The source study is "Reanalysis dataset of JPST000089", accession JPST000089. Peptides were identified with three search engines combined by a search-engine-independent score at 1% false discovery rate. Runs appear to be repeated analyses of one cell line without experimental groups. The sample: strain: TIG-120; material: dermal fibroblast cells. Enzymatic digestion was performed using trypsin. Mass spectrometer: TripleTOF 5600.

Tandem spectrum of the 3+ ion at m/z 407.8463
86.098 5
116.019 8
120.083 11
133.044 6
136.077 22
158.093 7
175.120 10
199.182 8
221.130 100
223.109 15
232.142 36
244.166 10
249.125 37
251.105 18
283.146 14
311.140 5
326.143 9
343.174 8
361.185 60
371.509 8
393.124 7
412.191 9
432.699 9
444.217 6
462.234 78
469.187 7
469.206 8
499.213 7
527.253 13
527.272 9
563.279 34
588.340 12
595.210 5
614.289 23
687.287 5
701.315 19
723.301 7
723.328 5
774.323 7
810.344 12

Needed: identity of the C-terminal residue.
Arginine, symbol R.

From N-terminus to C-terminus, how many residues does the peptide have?
10 residues.

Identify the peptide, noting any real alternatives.
TFYSC[Carbamidomethyl]TTEGR - high

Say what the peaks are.
immonium F	120.08
immonium C(cam)	133.04
immonium Y	136.08
y1-NH3+	158.09
y1+	175.12
a2+	221.13
y4-NH3++	223.11
y2+	232.14
b2+	249.13
internal-YS	251.11
internal-FY-CO	283.15
internal-FY	311.14
y3-H2O+	343.17
y3+	361.19
b3+	412.19
y4-H2O+	444.22
y4+	462.23
b4+	499.21
y5+	563.28
y6+	723.30
y7+	810.34